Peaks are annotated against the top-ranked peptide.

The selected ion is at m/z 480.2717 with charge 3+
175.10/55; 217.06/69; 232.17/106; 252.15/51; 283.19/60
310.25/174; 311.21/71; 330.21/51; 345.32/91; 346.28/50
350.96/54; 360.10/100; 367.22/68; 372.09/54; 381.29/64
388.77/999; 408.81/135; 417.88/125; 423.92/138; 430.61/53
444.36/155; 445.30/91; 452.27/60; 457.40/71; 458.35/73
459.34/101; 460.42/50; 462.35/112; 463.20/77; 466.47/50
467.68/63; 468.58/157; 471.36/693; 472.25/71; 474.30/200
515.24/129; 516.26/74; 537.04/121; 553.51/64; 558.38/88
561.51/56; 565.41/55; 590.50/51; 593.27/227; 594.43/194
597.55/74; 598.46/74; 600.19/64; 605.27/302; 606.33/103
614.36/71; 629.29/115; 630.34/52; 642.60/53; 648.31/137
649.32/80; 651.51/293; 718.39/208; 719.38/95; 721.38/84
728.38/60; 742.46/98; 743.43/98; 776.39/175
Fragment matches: 175.10 [y1], 605.27 [y5], 718.39 [y6], 360.10 [y6 2+], 423.92 [y7 2+], 537.04 [y9 2+], 651.51 [y11 2+], 252.15 [b2], 367.22 [b3], 593.27 [b5], 721.38 [b6], 417.88 [b7 2+], 471.36 [y8-H2O 2+], 408.81 [b7-H2O 2+], 606.33 [y5 M+1], 719.38 [y6 M+1]
Possible sequences: {"HNDIIKLETSIR": "99%"}
Calculated monoisotopic mass: 1437.7940 Da
Share of listed intensity explained: 35%
Cleavages seen: 7 of 11
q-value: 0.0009

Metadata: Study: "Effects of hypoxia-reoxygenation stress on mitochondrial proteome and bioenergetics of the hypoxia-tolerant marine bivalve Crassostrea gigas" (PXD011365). Sample origin: Magallana gigas. Sample conditions: material: gill mitochondria; extract: phosphoprotein-enriched mitochondrial proteins. Digestion was done with trypsin. Fragmentation | CID. Low-resolution MS/MS; allow 0.5 m/z on fragment masses.